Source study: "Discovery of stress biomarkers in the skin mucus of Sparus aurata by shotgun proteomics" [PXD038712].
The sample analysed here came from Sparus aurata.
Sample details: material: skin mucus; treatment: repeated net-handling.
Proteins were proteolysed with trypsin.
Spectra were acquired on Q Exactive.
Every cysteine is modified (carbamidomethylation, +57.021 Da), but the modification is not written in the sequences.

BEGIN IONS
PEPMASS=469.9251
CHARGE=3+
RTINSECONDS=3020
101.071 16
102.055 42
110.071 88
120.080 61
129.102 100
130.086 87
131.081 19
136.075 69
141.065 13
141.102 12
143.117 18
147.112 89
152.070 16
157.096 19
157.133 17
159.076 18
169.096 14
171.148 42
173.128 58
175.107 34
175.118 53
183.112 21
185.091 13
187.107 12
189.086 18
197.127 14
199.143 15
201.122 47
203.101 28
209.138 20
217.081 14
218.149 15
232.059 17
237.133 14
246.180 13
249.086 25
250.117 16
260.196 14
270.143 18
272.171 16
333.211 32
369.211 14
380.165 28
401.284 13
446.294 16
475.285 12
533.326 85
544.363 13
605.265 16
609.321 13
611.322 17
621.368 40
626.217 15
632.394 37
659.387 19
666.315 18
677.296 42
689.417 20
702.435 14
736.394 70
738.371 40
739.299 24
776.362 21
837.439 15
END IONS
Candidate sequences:
  NQHPAEVVSLSVK (confidence 99%)
Mods: none
Molecular formula: C61H102N18O20
Bonds covered: 8 of 12
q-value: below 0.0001
From protein: Uncharacterized LOC115576412 (LOC115576412, A0A671WK44)
Location: 623-635
Order not fixed by the main ion series: N1-H3, P4-E6
Interpreted peaks:
ion	m/z
y1	147.112
y2	246.180
y3	333.211
y4	446.294
y5	533.326
y6	632.394
b3	380.165
b6	677.296
b7	776.362
y1-H2O	129.102
y1-NH3	130.086
Q immonium	101.071
E immonium	102.055
H immonium	110.071